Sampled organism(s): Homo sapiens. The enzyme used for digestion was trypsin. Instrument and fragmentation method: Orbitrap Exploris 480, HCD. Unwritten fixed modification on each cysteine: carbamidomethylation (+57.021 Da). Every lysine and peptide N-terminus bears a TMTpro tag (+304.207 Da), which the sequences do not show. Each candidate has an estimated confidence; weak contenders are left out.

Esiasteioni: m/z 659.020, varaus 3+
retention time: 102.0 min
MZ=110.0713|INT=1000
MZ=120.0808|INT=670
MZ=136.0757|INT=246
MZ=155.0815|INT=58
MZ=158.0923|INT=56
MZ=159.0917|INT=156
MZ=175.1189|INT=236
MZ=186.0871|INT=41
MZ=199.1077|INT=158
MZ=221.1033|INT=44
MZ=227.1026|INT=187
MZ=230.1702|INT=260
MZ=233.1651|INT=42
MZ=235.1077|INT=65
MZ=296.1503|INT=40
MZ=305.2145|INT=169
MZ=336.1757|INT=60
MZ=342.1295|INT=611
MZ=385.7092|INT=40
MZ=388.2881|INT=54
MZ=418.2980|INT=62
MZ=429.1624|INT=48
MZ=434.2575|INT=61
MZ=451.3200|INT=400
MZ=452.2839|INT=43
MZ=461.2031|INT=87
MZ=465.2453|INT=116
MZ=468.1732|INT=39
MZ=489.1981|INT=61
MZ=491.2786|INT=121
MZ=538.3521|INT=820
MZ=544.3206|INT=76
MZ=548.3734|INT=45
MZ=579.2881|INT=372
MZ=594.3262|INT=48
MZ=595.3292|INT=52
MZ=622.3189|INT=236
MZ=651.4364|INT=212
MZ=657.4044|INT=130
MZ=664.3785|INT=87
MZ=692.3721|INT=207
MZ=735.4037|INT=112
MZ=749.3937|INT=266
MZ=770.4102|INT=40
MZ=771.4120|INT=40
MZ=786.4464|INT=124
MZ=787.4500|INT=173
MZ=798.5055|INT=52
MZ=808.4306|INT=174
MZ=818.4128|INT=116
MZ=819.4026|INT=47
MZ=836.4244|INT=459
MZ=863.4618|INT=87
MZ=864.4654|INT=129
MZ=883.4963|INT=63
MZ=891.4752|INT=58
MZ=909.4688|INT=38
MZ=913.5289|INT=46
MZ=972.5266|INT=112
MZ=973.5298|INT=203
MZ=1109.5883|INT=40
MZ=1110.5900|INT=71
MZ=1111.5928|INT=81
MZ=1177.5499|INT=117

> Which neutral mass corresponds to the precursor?
1974.038 Da [(m/z − 1.00728) × 3].

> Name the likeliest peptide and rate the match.
CNLGSPEDFLSK [very high]

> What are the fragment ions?
y2 at 538.3521 | imm(F) at 120.0808 | internal-PED at 342.1295 | b5 at 836.4244 | y1 at 451.3200 | b2 at 579.2881 | b4 at 749.3937 | y3 at 651.4364 | b3 at 692.3721 | a5 at 808.4306 | tag ion at 305.2145 | b8 at 1177.5499 | b1 at 465.2453 | b5-H2O at 818.4128 | a3 at 664.3785 | internal-PEDF at 489.1981 | y4 at 798.5055 | internal-SPED at 429.1624 | b5-NH3 at 819.4026 | y5 at 913.5289
Probably mixed in: EGMLQHWELGQALR (3+), giving y1 at 175.1189 | b2 at 491.2786 | y5 at 544.3206 | b3 at 622.3189 | y6 at 657.4044 | b4 at 735.4037 | y7 at 786.4464 | b5 at 863.4618 | y8 at 972.5266 | y9 at 1109.5883